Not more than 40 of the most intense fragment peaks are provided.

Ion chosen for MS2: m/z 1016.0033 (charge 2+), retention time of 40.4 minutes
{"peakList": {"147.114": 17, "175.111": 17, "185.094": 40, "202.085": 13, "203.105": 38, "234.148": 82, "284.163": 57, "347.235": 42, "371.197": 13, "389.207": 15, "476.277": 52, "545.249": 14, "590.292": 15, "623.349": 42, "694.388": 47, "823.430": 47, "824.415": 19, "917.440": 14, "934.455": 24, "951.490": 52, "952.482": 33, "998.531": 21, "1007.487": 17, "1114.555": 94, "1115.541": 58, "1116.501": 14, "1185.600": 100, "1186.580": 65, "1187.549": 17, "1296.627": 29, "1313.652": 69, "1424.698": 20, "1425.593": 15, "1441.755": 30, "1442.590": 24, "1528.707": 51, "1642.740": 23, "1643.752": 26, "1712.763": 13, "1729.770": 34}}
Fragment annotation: 147.114 [y1 +K], 234.148 [y2 +S], 347.235 [y3 +I], 476.277 [y4 +E], 623.349 [y5 +F], 694.388 [y6 +A], 823.430 [y7 +E], 951.490 [y8 +Q], 1114.555 [y9 +Y], 1185.600 [y10 +A], 1313.652 [y11 +Q], 203.105 [b2 +TT], 389.207 [b4 +VS], 590.292 [b6 +NS], 917.440 [b9 +QQA], 934.455 [y8-NH3], 1296.627 [y11-NH3], 1424.698 [y12-NH3], 185.094 [b2-H2O], 284.163 [b3-H2O], 371.197 [b4-H2O], 175.111 [a2], 1007.487 [precursor-NH3++], 202.085 [int(SN)]
Peptide call: TTVSNSQQAYQEAFEISK (0.99)
Modifications: none | Formula: C87H135N23O33 | Calculated mass: 2029.9593 Da | Precursor mass error: +16.1 ppm | Share of listed intensity explained: 68% | From protein: 14-3-3 protein beta/alpha (YWHAB, P31946) | Species: Homo sapiens

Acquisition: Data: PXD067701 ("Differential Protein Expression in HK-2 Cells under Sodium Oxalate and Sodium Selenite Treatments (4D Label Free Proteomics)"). The analysed material came from Homo sapiens. Experimental condition: strain: HK-2; material: cells. Digestion was done with trypsin. These are HCD spectra acquired on Q Exactive.